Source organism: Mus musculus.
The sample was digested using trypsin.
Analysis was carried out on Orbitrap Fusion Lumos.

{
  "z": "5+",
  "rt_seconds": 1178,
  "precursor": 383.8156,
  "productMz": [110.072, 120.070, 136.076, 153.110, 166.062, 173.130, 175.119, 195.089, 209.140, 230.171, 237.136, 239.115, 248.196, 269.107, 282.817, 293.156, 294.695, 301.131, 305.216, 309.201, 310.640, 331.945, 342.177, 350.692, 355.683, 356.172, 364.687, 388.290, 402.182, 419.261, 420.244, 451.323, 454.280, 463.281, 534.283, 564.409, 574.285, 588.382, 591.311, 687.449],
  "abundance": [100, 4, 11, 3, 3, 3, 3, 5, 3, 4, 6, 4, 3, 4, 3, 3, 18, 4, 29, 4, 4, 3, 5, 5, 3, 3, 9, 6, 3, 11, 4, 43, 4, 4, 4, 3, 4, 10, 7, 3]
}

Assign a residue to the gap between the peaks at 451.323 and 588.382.
They sit 137.059 apart, and that matches histidine (H) (residue mass 137.059).

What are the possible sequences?
[+304.2071]-NDGHVYHTVHK[+304.2071]
Conf.: 99%

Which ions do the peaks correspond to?
451.323 y1, 588.382 y2, 294.695 y2^2, 687.449 y3, 463.281 y5^2, 419.261 b1, 534.283 b2, 591.311 b3, 364.687 b4^2, 454.280 y5-18^2, 574.285 b3-17, 355.683 b4-18^2, 356.172 b4-17^2, 195.089 internal-GH, 209.140 internal-HV-28, 237.136 internal-HV, 239.115 internal-HT, 301.131 internal-YH, 402.182 internal-YHT, 110.072 H immonium, 136.076 Y immonium, 305.216 cleaved tag

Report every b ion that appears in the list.
b1, b2, b3 and b4.

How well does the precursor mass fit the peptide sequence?
A theoretical m/z of 383.8144 puts the error at +3.1 ppm.

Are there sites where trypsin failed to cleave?
None present.